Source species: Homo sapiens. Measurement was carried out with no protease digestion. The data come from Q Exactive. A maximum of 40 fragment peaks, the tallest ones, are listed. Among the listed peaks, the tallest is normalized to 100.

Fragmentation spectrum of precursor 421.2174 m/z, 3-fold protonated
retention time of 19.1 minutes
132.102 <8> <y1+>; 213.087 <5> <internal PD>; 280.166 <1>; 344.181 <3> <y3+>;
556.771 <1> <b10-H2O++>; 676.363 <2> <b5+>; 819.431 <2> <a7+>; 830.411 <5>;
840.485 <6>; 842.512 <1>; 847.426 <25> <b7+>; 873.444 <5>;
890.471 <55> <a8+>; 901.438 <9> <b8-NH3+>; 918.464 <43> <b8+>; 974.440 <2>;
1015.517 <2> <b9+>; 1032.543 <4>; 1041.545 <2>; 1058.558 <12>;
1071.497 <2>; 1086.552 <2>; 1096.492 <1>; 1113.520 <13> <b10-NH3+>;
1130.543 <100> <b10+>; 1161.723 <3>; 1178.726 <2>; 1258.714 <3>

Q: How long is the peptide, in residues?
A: Residues: 11.

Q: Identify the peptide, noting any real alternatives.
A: RPRHEGNAPDL
P(correct): 99%